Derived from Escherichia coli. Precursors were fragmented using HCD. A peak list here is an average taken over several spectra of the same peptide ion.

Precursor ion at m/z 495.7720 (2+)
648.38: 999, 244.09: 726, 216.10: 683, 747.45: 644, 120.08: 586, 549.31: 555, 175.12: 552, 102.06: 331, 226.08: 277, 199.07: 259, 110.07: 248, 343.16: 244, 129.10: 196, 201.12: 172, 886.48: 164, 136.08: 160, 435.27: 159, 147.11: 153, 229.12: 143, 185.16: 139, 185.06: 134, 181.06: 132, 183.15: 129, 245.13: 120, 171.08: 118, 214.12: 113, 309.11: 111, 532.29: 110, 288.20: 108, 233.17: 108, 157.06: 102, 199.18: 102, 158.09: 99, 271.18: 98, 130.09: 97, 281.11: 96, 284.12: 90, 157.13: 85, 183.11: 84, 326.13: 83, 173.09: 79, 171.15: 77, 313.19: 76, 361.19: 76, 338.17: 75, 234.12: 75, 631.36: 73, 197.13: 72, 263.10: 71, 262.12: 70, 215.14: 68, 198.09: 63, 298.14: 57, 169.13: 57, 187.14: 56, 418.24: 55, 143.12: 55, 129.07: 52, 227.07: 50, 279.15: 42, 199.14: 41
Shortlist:
#1 NEVVNFLR	0.99
Modified residues: none | Calculated mass: 989.5294 Da | Matched intensity: 67% | Bonds covered: 6 of 7 | Source protein: Probable pyridine nucleotide-disulfide oxidoreductase RclA (rclA, P77212) | Residues whose order the peaks leave open: N1-E2
Annotated peaks:
* 102.06 = Imm-E
* 120.08 = Imm-F
* 158.09 = y1-17
* 171.15 = VV-28 internal
* 175.12 = y1
* 199.14 = VV internal
* 201.12 = EV-28 internal
* 214.12 = VN internal
* 216.10 = a2
* 226.08 = b2-18
* 227.07 = b2-17
* 229.12 = EV internal
* 234.12 = NF-28 internal
* 244.09 = b2
* 262.12 = NF internal
* 271.18 = y2-17
* 288.20 = y2
* 313.19 = VVN internal
* 326.13 = b3-17
* 343.16 = b3
* 361.19 = VNF internal
* 418.24 = y3-17
* 435.27 = y3
* 532.29 = y4-17
* 549.31 = y4
* 631.36 = y5-17
* 648.38 = y5
* 747.45 = y6